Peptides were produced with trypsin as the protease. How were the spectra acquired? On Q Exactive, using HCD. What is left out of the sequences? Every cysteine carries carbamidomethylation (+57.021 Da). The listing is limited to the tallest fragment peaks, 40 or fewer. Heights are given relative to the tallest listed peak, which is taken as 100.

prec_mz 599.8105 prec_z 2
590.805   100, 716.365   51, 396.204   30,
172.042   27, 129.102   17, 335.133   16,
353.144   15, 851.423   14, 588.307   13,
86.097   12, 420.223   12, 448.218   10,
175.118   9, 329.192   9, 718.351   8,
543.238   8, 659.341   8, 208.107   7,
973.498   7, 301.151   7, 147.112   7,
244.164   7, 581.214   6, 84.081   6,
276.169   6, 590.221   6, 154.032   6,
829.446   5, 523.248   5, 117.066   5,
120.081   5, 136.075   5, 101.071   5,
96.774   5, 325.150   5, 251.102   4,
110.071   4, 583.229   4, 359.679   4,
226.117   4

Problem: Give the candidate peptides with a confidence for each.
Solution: QPGSIGAGTTPGR
ID confidence: 99%

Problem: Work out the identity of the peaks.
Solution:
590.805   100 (p-H2O²⁺), 716.365   51 (y(8)), 396.204   30 (n/a),
172.042   27 (n/a), 129.102   17 (n/a), 335.133   16 (n/a),
353.144   15 (b(4)-NH3), 851.423   14 (n/a), 588.307   13 (y(6)),
86.097   12 (L/I immonium), 420.223   12 (n/a), 448.218   10 (n/a),
175.118   9 (y(1)), 329.192   9 (y(3)), 718.351   8 (n/a),
543.238   8 (n/a), 659.341   8 (y(7)), 208.107   7 (b(2)-H2O),
973.498   7 (y(11)), 301.151   7 (n/a), 147.112   7 (n/a),
244.164   7 (n/a), 581.214   6 (n/a), 84.081   6 (n/a),
276.169   6 (n/a), 590.221   6 (n/a), 154.032   6 (n/a),
829.446   5 (y(9)), 523.248   5 (b(6)-NH3), 117.066   5 (n/a),
120.081   5 (n/a), 136.075   5 (n/a), 101.071   5 (a(1)),
96.774   5 (n/a), 325.150   5 (n/a), 251.102   4 (n/a),
110.071   4 (n/a), 583.229   4 (n/a), 359.679   4 (n/a),
226.117   4 (b(2))

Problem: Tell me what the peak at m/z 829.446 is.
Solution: m/z 829.446 is labelled y(9), which refers to the last 9 residues (IGAGTTPGR), charge 1+.

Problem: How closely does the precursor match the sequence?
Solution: m/z (calc) = 599.8124; error = -3.1 ppm.

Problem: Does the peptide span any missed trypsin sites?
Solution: Missed cleavages: none.

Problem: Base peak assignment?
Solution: The peak at m/z 590.805 belongs to p-H2O²⁺, i.e. the whole peptide after loss of water.